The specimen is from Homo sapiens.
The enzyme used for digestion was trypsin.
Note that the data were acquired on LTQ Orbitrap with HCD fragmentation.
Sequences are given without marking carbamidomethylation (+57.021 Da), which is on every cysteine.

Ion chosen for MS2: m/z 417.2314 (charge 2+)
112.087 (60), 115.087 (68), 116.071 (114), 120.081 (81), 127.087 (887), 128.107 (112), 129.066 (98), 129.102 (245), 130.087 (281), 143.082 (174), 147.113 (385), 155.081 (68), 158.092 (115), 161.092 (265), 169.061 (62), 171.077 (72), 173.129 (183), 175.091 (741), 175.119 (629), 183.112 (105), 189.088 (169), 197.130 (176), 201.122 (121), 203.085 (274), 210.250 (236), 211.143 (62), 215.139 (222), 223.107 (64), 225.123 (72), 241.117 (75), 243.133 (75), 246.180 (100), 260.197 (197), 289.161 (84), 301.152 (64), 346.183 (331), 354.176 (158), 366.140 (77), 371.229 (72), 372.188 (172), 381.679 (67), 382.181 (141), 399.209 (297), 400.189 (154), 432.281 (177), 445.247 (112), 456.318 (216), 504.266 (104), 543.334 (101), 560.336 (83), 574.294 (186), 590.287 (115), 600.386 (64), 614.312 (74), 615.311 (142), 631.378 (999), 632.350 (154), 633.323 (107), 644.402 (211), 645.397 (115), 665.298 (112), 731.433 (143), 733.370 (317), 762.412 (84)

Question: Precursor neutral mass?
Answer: Applying (m/z − 1.00728) × 2 yields 832.448 Da.

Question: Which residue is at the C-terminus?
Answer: It is lysine (K).

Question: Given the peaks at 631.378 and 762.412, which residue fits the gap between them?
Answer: Spacing 131.034 -> methionine (M), residue mass 131.040.

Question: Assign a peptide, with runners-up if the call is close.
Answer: AMAQTAIK (99%)

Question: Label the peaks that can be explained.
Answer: y1+ = 147.113, y2+ = 260.197, y4+ = 432.281, y5+ = 560.336, y6+ = 631.378, y7+ = 762.412, b2+ = 203.085, y1-H2O+ = 129.102, y1-NH3+ = 130.087, a2+ = 175.091, internal AQT = 301.152, internal AQTA = 372.188

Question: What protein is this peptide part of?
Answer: CUGBP Elav-like family member 1 (CELF1, Q92879), residues 159 to 166.

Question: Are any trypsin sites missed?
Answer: None present.

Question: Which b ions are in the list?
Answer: b2.